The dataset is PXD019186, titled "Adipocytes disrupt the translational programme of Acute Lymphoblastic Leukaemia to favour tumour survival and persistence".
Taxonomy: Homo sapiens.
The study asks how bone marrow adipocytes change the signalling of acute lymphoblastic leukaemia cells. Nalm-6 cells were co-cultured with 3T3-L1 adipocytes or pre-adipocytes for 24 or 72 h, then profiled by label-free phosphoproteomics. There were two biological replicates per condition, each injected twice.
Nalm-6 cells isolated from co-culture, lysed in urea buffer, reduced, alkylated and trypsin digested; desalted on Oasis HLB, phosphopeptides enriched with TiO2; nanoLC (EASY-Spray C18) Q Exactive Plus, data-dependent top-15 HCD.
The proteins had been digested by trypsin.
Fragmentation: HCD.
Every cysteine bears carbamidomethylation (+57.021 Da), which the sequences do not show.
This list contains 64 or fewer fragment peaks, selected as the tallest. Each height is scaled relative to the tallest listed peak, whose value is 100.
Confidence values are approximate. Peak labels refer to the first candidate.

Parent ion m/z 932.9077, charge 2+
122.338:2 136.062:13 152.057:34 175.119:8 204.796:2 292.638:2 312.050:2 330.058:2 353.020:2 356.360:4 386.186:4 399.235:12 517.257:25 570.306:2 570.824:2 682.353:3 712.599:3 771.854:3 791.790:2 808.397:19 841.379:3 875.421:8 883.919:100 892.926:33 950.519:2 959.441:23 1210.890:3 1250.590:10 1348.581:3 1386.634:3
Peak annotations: 175.12 is y1 | 386.19 is y3-NH3 | 399.24 is b3 | 517.26 is y4 | 682.35 is b6 | 808.40 is b8-H3PO4 | 883.92 is p-H3PO4++ | 959.44 is y8 | 1250.59 is b12-H3PO4
ID: IERPGEGS(ph)PMVDNPMR - 0.90
Elemental formula: C73H122N23O28PS2 | Monoisotopic mass: 1863.8009 Da | Share of listed intensity explained: 61% | From protein: E3 ubiquitin-protein ligase UHRF1 (UHRF1, Q96T88) | Location: 280-295 | Order not shown by the fragments: I1-R3, P4-E6, G7-S8, P9-D12, N13-M15